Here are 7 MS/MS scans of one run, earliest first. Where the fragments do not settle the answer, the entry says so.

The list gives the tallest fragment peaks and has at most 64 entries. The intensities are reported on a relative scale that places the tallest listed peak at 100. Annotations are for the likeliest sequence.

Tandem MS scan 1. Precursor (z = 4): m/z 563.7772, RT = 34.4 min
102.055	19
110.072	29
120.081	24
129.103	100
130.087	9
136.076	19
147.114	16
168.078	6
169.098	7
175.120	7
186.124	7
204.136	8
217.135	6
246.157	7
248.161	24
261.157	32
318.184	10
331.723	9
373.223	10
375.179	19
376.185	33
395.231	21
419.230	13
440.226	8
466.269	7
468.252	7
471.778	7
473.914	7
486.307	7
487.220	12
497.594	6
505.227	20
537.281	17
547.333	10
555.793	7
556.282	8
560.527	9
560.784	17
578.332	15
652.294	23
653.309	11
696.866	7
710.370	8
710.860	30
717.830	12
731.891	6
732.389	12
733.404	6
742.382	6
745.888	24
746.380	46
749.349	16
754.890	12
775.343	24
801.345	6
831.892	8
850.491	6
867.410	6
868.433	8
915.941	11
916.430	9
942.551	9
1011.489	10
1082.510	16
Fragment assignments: none
Leading candidate: unassigned

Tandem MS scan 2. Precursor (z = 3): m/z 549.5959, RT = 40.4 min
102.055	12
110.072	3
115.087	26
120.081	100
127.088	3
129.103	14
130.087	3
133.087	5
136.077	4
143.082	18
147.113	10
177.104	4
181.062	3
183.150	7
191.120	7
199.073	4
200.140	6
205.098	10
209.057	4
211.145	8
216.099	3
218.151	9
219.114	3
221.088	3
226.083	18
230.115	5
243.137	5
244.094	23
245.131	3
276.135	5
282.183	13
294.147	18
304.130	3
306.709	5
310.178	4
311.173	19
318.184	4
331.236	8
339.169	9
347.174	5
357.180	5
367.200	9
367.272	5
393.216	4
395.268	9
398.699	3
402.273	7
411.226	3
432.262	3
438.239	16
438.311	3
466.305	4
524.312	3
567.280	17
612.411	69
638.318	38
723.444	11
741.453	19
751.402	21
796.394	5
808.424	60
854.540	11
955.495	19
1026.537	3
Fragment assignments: none
Leading candidate: none found
Part of the spectrum fits: ENIEPLAIAK (2+, m/z 549.31): 147.113 y1, 218.151 y2, 244.094 b2, 331.236 y3, 402.273 y4, 612.411 y6, 741.453 y7, 854.540 y8

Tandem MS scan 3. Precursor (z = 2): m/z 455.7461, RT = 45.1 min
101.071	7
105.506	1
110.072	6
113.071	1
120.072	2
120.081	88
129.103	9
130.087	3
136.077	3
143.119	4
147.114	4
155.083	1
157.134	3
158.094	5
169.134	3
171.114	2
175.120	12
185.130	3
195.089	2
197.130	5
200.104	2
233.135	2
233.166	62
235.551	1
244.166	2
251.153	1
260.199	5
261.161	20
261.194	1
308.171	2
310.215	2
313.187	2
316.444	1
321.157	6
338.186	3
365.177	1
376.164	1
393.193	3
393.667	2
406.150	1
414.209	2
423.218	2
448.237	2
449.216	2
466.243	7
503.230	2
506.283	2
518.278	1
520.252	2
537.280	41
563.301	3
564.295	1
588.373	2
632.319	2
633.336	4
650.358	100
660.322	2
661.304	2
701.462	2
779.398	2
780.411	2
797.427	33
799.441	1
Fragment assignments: 120.081 imm. F, 233.166 a2, 261.161 b2, 175.120 y1, 158.094 y1-NH3, 563.301 y5, 393.193 y3, 506.283 y4, 632.319 y6-H2O, 376.164 y3-NH3
Leading candidate: LFSGLSMR
ID confidence: medium, 80%

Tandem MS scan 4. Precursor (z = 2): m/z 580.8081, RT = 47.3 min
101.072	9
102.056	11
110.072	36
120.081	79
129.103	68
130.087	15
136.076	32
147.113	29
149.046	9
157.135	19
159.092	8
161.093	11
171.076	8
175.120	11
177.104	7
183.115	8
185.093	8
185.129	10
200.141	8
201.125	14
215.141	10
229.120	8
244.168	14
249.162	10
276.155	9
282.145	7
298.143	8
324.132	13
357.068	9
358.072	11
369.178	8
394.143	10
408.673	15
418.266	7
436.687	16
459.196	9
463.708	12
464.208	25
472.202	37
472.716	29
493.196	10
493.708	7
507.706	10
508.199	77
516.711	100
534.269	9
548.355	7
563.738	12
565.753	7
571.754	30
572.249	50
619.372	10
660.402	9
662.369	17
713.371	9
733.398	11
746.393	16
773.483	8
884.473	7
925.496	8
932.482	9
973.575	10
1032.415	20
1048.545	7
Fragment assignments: none
Leading candidate: unidentified

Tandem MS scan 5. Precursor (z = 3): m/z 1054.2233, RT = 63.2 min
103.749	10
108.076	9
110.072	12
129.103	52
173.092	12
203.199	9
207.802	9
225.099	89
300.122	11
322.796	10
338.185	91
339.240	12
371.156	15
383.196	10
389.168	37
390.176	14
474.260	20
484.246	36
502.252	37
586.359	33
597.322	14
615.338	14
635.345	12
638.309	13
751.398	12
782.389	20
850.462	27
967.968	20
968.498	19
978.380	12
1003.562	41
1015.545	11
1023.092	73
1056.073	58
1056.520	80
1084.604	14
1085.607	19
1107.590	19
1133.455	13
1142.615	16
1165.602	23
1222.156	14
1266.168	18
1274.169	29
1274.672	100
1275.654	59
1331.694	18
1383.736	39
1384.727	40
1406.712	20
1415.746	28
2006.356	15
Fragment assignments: none
Leading candidate: no reliable match

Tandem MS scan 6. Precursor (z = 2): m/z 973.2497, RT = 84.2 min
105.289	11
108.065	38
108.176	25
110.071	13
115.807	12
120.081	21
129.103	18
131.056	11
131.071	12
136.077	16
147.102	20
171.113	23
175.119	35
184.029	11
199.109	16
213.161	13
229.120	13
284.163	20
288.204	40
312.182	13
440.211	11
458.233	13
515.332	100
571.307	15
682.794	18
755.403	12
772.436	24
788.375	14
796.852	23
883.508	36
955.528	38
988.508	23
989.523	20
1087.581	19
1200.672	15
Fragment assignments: none
Leading candidate: not identified

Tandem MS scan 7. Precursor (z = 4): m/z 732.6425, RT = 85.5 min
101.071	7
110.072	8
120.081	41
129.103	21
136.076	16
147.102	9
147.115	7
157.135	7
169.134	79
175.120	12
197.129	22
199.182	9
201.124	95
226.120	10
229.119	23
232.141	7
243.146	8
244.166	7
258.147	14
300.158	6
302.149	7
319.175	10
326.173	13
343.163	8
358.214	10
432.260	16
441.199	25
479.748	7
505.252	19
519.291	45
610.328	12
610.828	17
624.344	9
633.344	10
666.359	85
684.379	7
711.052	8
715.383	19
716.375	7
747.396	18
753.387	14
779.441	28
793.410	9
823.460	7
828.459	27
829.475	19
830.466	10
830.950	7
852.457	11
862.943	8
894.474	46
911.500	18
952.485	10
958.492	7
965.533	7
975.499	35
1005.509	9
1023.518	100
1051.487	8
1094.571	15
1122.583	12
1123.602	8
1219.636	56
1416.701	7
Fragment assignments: none
Leading candidate: unknown

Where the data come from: Organism: Saccharomyces cerevisiae. Sample details: material: mitochondria; genotype: fmp40 deletion; method: Orbitrap Exploris 480, DDA positive mode. The peptides result from digestion with trypsin. How were the ions fragmented? By HCD.